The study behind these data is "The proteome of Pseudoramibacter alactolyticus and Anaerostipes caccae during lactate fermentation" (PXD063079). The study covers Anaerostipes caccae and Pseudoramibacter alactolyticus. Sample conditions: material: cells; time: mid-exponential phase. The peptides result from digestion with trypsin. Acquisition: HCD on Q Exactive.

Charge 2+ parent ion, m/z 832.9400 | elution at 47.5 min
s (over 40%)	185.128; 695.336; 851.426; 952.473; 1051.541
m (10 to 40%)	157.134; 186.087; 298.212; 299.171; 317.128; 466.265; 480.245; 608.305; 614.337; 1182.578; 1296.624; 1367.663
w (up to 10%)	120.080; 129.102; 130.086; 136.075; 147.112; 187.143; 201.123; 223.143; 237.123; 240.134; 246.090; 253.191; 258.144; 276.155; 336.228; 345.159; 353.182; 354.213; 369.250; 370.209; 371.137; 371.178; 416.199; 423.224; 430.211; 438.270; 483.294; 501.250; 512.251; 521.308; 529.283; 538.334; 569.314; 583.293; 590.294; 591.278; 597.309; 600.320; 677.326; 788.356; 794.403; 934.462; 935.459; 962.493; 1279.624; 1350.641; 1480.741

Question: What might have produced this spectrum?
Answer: ALIANMVTGVSQGFEK
Confidence: 99%

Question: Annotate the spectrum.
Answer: 120.08: Imm-F, 129.10: y1-H2O, 130.09: y1-NH3, 147.11: y1, 157.13: a2, 185.13: b2, 186.09: internal AN, 201.12: internal VT, 246.09: internal NM, 258.14: y2-H2O, 276.16: y2, 298.21: b3, 299.17: internal IAN, 317.13: internal ANM, 345.16: internal NMV, 369.25: b4, 416.20: internal ANMV, 423.22: y3, 430.21: internal IANM, 466.27: b5-NH3, 480.25: y4, 483.29: b5, 590.29: y5-H2O, 591.28: y5-NH3, 597.31: b6-NH3, 608.31: y5, 614.34: b6, 677.33: y6-H2O, 695.34: y6, 794.40: y7, 851.43: y8, 934.46: y9-H2O, 935.46: y9-H2O 13C, 952.47: y9, 1051.54: y10, 1182.58: y11, 1296.62: y12, 1350.64: y13-NH3, 1367.66: y13, 1480.74: y14